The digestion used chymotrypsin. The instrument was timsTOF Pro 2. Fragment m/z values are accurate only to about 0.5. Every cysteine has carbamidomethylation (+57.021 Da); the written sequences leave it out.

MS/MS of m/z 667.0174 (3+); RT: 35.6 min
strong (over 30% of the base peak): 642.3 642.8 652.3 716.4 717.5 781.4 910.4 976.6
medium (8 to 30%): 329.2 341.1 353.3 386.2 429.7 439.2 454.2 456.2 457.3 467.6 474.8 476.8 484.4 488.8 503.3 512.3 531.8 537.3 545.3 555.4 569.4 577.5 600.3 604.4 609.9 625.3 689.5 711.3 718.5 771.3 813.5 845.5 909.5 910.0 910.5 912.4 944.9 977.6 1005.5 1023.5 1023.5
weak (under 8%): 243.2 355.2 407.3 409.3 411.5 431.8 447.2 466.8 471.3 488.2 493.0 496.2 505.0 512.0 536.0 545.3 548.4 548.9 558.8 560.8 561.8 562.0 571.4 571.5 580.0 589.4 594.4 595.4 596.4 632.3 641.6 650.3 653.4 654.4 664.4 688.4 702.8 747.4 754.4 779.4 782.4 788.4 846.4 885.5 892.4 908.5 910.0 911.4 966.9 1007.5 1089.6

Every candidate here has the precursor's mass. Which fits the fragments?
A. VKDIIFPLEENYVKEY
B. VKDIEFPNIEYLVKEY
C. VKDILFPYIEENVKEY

C

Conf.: secure, 99%
Marked peaks:
439.2,y3
456.2,b4
488.8,b8(2+)
503.3,y8-18(2+)
512.3,y8(2+)
545.3,b9(2+)
569.4,b5
609.9,b10(2+)
642.3,y10(2+)
652.3,y5
653.4,y5+i
716.4,b6
717.5,b6+i
781.4,y6
782.4,y6+i
813.5,b7
892.4,y7-18
909.5,b15(2+)
910.4,y7
976.6,b8
977.6,b8+i
1005.5,y8-18
1023.5,y8
1089.6,b9